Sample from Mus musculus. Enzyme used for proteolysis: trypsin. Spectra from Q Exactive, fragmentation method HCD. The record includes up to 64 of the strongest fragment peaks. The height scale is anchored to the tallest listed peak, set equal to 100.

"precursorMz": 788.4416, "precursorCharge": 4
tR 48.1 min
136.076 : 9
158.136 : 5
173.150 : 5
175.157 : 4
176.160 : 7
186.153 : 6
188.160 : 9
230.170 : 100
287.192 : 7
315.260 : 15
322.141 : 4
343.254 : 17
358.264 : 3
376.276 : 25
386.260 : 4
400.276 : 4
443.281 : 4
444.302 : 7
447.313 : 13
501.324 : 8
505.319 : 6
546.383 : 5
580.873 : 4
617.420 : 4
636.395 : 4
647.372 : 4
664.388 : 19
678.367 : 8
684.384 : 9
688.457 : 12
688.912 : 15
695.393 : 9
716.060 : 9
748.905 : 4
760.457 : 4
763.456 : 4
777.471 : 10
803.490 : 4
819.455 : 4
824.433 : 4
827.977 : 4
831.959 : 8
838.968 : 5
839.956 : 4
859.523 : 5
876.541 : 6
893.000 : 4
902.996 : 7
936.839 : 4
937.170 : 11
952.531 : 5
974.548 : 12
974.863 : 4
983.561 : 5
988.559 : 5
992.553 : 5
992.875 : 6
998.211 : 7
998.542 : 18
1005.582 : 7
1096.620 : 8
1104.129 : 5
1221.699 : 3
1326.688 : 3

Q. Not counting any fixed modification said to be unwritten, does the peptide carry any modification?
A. Yes: a TMT 6/10/11-plex tag on the N-terminus, a TMT 6/10/11-plex tag on K9, a TMT 6/10/11-plex tag on K13, oxidation to kynurenine on W16 and a TMT 6/10/11-plex tag on K18.

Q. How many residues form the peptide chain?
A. It contains 18 residues.

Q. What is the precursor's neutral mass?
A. In daltons, 3149.737, from (m/z − 1.00728) × 4.

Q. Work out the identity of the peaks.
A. 230.170 is whole tag; 376.276 is y1+; 664.388 is b4+; 343.254 is b1+; 315.260 is a1+; 937.170 is y17+++ M+1; 777.471 is b5+; 716.060 is y11+++; 695.393 is y3+; 684.384 is y7++; 136.076 is imm Y; 501.324 is b3+; 678.367 is y3-NH3+; 1005.582 is b7+; 444.302 is b2+; 505.319 is y2+; 876.541 is b6+; 322.141 is internal TGY; 936.839 is y17+++; 824.433 is y4+; 827.977 is b10++; 636.395 is a4+; 763.456 is b9++; 748.905 is y8++; 819.455 is b15+++; 358.264 is y1-H2O+

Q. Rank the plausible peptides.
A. (+229.16)-ITGYIVEYK(+229.16)EEGK(+229.16)EEW(+3.99)EK(+229.16)
Est. probability: 0.90

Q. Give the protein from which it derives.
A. Titin (Ttn, A2ASS6), residues 18241 to 18258.

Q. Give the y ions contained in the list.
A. y1, y2, y3, y4, y7, y8, y11 and y17.